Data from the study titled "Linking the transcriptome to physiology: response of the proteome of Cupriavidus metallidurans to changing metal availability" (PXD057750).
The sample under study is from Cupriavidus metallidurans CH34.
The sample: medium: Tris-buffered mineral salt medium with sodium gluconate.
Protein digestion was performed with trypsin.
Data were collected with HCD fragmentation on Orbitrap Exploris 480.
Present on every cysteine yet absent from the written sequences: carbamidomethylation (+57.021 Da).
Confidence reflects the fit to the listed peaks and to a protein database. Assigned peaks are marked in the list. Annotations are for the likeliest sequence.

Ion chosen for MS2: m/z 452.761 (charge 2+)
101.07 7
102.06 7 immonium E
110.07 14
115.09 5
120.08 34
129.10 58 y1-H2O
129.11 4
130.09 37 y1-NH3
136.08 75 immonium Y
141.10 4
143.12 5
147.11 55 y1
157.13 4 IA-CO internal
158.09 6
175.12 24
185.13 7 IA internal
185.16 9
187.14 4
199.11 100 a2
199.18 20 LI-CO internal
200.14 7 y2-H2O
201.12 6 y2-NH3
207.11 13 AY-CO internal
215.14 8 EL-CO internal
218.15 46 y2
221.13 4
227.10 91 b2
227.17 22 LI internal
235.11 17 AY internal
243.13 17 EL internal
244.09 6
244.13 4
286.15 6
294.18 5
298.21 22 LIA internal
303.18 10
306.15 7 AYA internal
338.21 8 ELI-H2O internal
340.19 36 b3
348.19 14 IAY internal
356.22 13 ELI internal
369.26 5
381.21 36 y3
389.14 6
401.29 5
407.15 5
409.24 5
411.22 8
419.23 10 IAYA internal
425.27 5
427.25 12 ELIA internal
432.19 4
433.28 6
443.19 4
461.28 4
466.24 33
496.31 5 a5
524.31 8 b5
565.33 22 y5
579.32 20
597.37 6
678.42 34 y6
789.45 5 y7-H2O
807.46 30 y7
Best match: PELIAYAK (confidence 99%)
Modifications: none; Formula: C43H69N9O12; Explained intensity: 76%; Bond coverage: 6 of 7; Taxon: Cupriavidus metallidurans; Precursor neutral mass: 903.507 Da; Cleavage: one end was not made by the enzyme; Order not fixed by the main ion series: I4-A5